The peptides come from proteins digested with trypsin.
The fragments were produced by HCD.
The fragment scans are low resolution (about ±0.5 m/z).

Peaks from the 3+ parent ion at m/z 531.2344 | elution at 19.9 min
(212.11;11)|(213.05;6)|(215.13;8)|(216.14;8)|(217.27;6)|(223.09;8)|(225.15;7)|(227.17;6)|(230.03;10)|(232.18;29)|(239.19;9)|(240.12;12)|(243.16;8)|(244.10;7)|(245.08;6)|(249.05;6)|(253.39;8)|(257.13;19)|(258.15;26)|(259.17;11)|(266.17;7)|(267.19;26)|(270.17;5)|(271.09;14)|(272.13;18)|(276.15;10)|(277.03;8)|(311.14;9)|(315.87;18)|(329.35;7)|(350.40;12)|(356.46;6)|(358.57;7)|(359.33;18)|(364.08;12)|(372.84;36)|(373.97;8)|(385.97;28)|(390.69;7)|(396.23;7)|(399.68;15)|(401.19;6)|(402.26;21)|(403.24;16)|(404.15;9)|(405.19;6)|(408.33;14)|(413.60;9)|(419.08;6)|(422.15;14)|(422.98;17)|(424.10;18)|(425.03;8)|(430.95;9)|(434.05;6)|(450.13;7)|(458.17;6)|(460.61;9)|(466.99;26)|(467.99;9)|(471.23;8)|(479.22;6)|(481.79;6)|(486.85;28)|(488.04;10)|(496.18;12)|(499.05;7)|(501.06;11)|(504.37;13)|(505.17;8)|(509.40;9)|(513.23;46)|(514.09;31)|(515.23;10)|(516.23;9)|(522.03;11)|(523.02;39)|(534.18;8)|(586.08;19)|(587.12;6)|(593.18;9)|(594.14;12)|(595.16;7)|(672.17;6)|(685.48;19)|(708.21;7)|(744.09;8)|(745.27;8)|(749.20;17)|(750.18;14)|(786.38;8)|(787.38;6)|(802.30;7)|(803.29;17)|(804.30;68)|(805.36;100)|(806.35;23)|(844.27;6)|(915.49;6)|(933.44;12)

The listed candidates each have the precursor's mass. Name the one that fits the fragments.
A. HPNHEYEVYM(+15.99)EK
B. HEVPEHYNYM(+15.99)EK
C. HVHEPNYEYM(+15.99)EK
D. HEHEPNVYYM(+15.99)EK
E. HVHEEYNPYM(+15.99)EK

D fits best. Match counts for b and y ions: 6 for A, 8 for B, 6 for C, 14 for D and 6 for E.

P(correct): 0.99
Fragment ions: y2 at 276.15, y3 at 422.98, y4 at 586.08, y5 at 749.20, y7++ at 481.79, b6 at 744.09, b6++ at 372.84, b7++ at 422.15, b4++ or b2 at 267.19, y4 isotope at 587.12